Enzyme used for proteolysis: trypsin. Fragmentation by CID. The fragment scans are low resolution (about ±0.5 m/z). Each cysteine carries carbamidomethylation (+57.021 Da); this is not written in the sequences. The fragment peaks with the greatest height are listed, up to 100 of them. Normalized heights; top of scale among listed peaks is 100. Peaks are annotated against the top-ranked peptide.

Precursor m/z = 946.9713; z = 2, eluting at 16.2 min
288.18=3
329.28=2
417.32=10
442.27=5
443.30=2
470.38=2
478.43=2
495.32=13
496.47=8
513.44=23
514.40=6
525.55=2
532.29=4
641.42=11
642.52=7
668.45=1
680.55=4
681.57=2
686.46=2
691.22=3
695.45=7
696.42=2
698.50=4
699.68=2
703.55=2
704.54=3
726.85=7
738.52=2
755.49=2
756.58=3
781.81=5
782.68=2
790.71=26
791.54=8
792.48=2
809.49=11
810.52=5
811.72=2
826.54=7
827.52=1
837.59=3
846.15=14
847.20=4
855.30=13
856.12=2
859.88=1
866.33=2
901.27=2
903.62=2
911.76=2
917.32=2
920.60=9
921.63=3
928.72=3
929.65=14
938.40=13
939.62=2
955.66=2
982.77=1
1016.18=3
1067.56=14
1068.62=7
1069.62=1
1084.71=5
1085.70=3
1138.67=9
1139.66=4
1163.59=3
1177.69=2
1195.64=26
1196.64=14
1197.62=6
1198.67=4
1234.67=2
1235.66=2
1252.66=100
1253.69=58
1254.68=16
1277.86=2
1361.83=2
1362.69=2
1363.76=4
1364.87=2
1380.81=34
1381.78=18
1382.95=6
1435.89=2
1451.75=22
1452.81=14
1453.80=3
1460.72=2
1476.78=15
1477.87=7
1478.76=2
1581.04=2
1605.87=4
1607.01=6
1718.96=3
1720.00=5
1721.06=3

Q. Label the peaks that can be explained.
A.
m/z 288.18: y(2) +LR
m/z 417.32: y(3) +E
m/z 532.29: y(4) +D
m/z 695.45: y(5) +Y
m/z 809.49: y(6) +N
m/z 1067.56: y(8) +EE
m/z 1138.67: y(9) +A
m/z 1195.64: y(10) +G
m/z 1252.66: y(11) +G
m/z 1380.81: y(12) +K
m/z 1451.75: y(13) +A
m/z 790.71: y(14)++ +K
m/z 855.30: y(15)++ +E
m/z 442.27: b(4)
m/z 513.44: b(5) +A
m/z 641.42: b(6) +K
m/z 698.50: b(7) +G
m/z 755.49: b(8) +G
m/z 826.54: b(9) +A
m/z 955.66: b(10) +E
m/z 1084.71: b(11) +E
m/z 1198.67: b(12) +N
m/z 1476.78: b(14) +YD
m/z 1605.87: b(15) +E
m/z 1718.96: b(16) +L
m/z 920.60: y(7)-H2O
m/z 1234.67: y(11)-H2O
m/z 1235.66: y(11)-NH3
m/z 1362.69: y(12)-H2O
m/z 1363.76: y(12)-NH3
m/z 846.15: y(15)-H2O++
m/z 495.32: b(5)-H2O
m/z 680.55: b(7)-H2O
m/z 738.52: b(8)-NH3
m/z 696.42: y(5) M+1
m/z 699.68: b(7) M+1
m/z 810.52: y(6) M+1
m/z 827.52: b(9) M+1
m/z 921.63: y(7)-H2O M+1
m/z 1068.62: y(8) M+1
m/z 1085.70: b(11) M+1
m/z 1139.66: y(9) M+1
m/z 1196.64: y(10) M+1
m/z 1253.69: y(11) M+1
m/z 1364.87: y(12)-NH3 M+1
m/z 1381.78: y(12) M+1
m/z 1452.81: y(13) M+1
m/z 1477.87: b(14) M+1

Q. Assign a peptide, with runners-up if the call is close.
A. AIEKAKGGAEENYDELR
Confidence: secure

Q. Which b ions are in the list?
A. b4, b5, b6, b7, b8, b9, b10, b11, b12, b14, b15 and b16.

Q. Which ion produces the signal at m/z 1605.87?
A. The peak at m/z 1605.87 belongs to b(15), i.e. the first 15 residues (AIEKAKGGAEENYDE), charge 1+.